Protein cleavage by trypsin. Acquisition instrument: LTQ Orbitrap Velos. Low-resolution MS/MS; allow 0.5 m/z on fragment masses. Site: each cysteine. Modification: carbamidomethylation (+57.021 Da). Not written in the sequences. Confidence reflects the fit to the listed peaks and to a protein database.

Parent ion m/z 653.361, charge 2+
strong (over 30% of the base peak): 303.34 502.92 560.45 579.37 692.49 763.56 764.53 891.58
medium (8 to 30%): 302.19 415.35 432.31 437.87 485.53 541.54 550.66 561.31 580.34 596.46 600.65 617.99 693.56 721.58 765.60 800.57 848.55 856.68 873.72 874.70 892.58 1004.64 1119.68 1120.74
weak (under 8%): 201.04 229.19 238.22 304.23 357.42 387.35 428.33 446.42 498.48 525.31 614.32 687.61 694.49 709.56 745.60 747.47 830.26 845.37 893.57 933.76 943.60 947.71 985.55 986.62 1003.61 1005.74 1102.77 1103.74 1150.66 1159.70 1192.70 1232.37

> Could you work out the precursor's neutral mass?
Using (m/z − 1.00728) × 2, the mass is 1304.707 Da.

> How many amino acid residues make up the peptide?
11 amino acid residues.

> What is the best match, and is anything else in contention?
SVDLQALFEKR (confident)

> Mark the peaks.
b3 (302.19) | y2 (303.34) | a4 (387.35) | b4 (415.35) | y3 (432.31) | y7^2 (446.42) | y8^2 (502.92) | b5-H2O (525.31) | y9^2 (560.45) | y4 (579.37) | y4 iso1 (580.34) | b6-H2O (596.46) | b6 (614.32) | y5 (692.49) | y5 iso1 (693.56) | b7-H2O (709.56) | y6-H2O (745.60) | y6 (763.56) | y6 iso1 (764.53) | y7 (891.58) | y7 iso1 (892.58) | b9-H2O (985.55) | b9 (1003.61) | y8 (1004.64) | y8 iso1 (1005.74) | a10 (1103.74) | y9 (1119.68) | y9 iso1 (1120.74)